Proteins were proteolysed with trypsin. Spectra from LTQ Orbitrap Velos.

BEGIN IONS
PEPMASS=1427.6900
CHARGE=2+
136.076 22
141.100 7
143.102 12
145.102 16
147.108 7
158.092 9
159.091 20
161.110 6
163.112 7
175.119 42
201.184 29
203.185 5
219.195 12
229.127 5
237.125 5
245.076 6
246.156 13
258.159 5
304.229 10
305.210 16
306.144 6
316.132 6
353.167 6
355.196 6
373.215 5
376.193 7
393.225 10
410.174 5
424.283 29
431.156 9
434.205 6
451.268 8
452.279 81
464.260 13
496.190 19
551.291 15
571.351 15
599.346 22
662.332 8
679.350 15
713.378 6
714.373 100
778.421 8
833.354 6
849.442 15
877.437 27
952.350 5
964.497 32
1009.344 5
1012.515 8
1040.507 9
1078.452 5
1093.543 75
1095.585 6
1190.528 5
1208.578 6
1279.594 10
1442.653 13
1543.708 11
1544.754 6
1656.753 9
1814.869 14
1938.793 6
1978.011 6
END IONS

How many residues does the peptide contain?
Residues: 21.

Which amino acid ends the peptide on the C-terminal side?
Arginine, i.e. R.

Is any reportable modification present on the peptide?
Yes, the following: an iTRAQ 8-plex tag on the N-terminus.

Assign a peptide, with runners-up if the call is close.
(+304.21)-FFDYYGTLTYADEWVQSAFAR
Assignment confidence: confident
Close rivals: -

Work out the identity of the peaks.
{"136.076": "imm(Y)", "158.092": "y1-NH3", "159.091": "imm(W)", "175.119": "y1", "229.127": "y2-NH3", "245.076": "int. DE", "246.156": "y2", "305.210": "tag ion", "306.144": "int. SAF", "376.193": "y3-NH3", "393.225": "y3", "424.283": "a1", "431.156": "int. DEW", "434.205": "int. QSAF", "452.279": "b1", "464.260": "y4", "551.291": "y5", "571.351": "a2", "599.346": "b2", "662.332": "y6-NH3", "679.350": "y6", "714.373": "b3", "778.421": "y7", "849.442": "a4", "877.437": "b4", "964.497": "y8", "1040.507": "b5", "1093.543": "y9", "1208.578": "y10", "1279.594": "y11", "1442.653": "y12", "1543.708": "y13", "1814.869": "y16"}

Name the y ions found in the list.
y1, y2, y3, y4, y5, y6, y7, y8, y9, y10, y11, y12, y13 and y16.

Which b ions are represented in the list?
b1, b2, b3, b4 and b5.

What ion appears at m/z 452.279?
Assignment for m/z 452.279: b1, i.e. the first residue (F), charge 1+.